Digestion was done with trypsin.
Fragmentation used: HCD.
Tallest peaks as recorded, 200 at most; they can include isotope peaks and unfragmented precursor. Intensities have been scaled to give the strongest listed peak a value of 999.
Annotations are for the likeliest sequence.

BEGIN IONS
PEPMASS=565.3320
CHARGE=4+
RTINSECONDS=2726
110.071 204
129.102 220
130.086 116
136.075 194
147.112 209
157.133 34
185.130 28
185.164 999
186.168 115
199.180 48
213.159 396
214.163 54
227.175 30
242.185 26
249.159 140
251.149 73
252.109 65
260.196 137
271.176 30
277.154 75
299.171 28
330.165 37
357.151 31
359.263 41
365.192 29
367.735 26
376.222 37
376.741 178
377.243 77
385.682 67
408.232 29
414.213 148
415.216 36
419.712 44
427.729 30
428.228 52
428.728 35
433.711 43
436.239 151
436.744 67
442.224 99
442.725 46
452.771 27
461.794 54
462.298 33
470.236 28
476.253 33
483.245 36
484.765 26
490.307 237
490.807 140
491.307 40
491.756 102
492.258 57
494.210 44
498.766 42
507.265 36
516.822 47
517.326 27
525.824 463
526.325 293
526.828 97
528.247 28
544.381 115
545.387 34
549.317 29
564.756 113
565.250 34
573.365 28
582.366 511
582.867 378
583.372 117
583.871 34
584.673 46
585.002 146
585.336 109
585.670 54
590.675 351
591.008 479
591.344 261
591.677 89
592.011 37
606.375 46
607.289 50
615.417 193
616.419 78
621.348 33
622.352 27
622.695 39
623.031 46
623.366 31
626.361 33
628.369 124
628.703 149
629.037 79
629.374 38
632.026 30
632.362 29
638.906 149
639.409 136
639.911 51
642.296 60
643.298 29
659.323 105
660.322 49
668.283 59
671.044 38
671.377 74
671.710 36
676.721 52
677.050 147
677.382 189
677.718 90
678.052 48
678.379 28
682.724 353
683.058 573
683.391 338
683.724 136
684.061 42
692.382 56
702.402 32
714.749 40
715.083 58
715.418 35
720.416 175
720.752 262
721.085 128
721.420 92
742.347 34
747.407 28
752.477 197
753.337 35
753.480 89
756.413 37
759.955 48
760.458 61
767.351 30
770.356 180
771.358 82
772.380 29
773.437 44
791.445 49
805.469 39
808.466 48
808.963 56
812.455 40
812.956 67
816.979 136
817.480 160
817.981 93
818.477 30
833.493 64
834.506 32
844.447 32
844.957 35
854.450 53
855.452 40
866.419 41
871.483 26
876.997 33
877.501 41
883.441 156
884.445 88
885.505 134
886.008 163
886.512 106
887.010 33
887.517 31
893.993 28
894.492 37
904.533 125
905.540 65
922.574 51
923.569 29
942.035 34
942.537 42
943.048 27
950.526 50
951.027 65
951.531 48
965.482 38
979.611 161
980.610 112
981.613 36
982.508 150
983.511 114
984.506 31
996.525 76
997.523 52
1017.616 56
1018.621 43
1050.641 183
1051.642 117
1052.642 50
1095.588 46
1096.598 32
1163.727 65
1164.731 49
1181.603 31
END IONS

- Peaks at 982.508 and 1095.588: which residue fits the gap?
  The spacing comes out at 113.080. That corresponds to leucine or isoleucine (L/I), residue mass 113.084.

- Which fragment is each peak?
  147.112 y1
260.196 y2
359.263 y3
544.381 y5
615.417 y6
752.477 y7
376.741 y7++
922.574 y9
461.794 y9++
979.611 y10
490.307 y10++
1050.641 y11
525.824 y11++
1163.727 y12
582.366 y12++
638.906 y13++
759.955 y15++
816.979 y16++
885.505 y17++
590.675 y17+++
628.369 y18+++
682.724 y19+++
720.416 y20+++
213.159 b2
376.222 b3
626.361 b5
854.450 b7
427.729 b7++
982.508 b8
491.756 b8++
1095.588 b9
950.526 b18++
129.102 y1-H2O
130.086 y1-NH3
242.185 y2-H2O
808.466 y16-NH3++
876.997 y17-NH3++
965.482 b8-NH3
483.245 b8-NH3++
185.164 a2
199.180 int(LL-CO)
227.175 int(LL)
249.159 int(LY-CO)
251.149 int(LH)
252.109 int(HN)
277.154 int(LY)
299.171 int(LAGG)
357.151 int(NNQ)
365.192 int(LHN)
414.213 int(YLH)
470.236 int(NNQL)
494.210 int(HNNQ)
110.071 immonium H
136.075 immonium Y
186.168 a2 M+1
214.163 b2 M+1
377.243 y7++ M+1
415.216 int(YLH) M+1
462.298 y9++ M+1
490.807 y10++ M+1
491.307 y10++ M+2
492.258 b8++ M+1
526.325 y11++ M+1
526.828 y11++ M+2
545.387 y5 M+1
582.867 y12++ M+1
583.372 y12++ M+2
583.871 y12++ M+3
591.008 y17+++ M+1
591.344 y17+++ M+2
591.677 y17+++ M+3
616.419 y6 M+1
628.703 y18+++ M+1
629.037 y18+++ M+2
629.374 y18+++ M+3
639.409 y13++ M+1
639.911 y13++ M+2
683.058 y19+++ M+1
683.391 y19+++ M+2
683.724 y19+++ M+3
720.752 y20+++ M+1
721.085 y20+++ M+2
721.420 y20+++ M+3
753.480 y7 M+1
760.458 y15++ M+1
808.963 y16-NH3++ M+1
817.480 y16++ M+1
817.981 y16++ M+2
818.477 y16++ M+3
855.452 b7 M+1
877.501 y17-NH3++ M+1
886.008 y17++ M+1
886.512 y17++ M+2
887.010 y17++ M+3
923.569 y9 M+1
951.027 b18++ M+1
951.531 b18++ M+2
980.610 y10 M+1
981.613 y10 M+2
983.511 b8 M+1
984.506 b8 M+2
1051.642 y11 M+1
1052.642 y11 M+2
1096.598 b9 M+1
1164.731 y12 M+1

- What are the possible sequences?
  1. VLYLHNNQLLAGGLHAGKVIK - near certain

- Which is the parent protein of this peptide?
  Interleukin-36 receptor antagonist protein (IL36RN, Q9UBH0), residues 18 to 38.

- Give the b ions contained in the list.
  b2, b3, b5, b7, b8, b9 and b18.

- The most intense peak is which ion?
  m/z 185.164 = a2; the first 2 residues (VL), charge 1+, minus CO.

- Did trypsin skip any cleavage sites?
  The missed-cleavage count is 1, with no cut after K18.